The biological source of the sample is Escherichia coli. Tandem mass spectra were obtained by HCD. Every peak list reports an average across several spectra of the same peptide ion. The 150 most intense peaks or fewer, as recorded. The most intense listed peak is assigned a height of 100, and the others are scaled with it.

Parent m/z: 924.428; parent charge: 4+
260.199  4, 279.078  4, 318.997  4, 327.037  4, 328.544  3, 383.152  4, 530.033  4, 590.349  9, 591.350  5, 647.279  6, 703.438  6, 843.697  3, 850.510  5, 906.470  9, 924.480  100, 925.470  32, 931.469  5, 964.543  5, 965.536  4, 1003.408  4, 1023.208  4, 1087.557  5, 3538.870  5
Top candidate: GNTSLYDHN(deam)NNTSDYSKNGAGIENYNFITTAGLK
Reliability: 0.20
Other candidates: GNTSLYDHNNNTSDYSKN(deam)GAGIENYNFITTAGLK 0.15; GN(deam)TSLYDHNNNTSDYSKNGAGIENYNFITTAGLK 0.10
Localization is not certain.
Labelled peaks for the first candidate: y2+ 260.199 | y6+ 590.349 | y7+ 703.438 | y8+ 850.510 | y9+ 964.543 | b9+ 1003.408 | y6+ M+1 591.350 | y9+ M+1 965.536